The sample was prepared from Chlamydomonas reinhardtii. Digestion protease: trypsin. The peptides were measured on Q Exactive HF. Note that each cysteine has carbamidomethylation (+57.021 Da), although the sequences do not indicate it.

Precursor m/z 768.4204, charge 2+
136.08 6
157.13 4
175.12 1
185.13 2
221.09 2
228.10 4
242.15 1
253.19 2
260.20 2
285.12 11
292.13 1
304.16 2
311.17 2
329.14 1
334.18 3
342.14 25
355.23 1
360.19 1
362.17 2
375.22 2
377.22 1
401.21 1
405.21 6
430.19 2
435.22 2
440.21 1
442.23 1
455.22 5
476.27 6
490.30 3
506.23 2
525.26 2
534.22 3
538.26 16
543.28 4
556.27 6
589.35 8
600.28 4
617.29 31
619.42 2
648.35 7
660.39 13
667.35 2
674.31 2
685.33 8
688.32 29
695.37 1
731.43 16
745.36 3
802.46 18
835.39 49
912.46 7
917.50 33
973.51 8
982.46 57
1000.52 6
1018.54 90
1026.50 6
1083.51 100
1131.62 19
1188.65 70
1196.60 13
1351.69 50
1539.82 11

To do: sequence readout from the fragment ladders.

Neutral mass 1534.826 Da (precursor m/z 768.4204, 2+).

The y ladder begins at 19.018 (water plus a proton) and is read from the C-terminus:
y2 260.20: +241.18 = a gap (could be K + L/I, in either order)
y3 375.22: +115.02 = D
y4 476.27: +101.05 = T
y5 589.35: +113.08 = L/I
y6 660.39: +71.04 = A
y7 731.43: +71.04 = A
y8 802.46: +71.03 = A
y9 917.50: +115.04 = D
y10 1018.54: +101.04 = T
y11 1131.62: +113.08 = L/I
y12 1188.65: +57.03 = G
From the last y ion up to MH+: 347.18 = residues not identified by this step

b series, N-terminal residue first, counted from a proton (1.007):
b2 185.13: +184.12 = a gap (could be A + L/I, in either order)
b4 405.21: +220.08 = a gap (could be G + Y, in either order)

Joining the ladders at b 185.13 and y 1188.65: 163.06 = Y

Together the steps give <184.12>YGLTDAAALTD<241.18>, with each open stretch written as its mass. Read L as L or I.

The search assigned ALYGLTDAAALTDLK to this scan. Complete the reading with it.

184.12: AL, 184.121 by calculation
241.18: LK, 241.179 by calculation
Its calculated mass is 1534.824 Da, and the precursor gives 1534.826.

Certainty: near certain
Marked peaks:
| m/z | ion |
|---|---|
| 136.08 | immonium Y |
| 157.13 | a2 |
| 185.13 | b2 |
| 221.09 | internal YG |
| 260.20 | y2 |
| 329.14 | internal DAAA |
| 334.18 | internal LYG |
| 375.22 | y3 |
| 377.22 | a4 |
| 405.21 | b4 |
| 435.22 | internal YGLT |
| 476.27 | y4 |
| 589.35 | y5 |
| 660.39 | y6 |
| 667.35 | y13-H2O^2 |
| 731.43 | y7 |
| 802.46 | y8 |
| 917.50 | y9 |
| 1000.52 | y10-H2O |
| 1018.54 | y10 |
| 1131.62 | y11 |
| 1188.65 | y12 |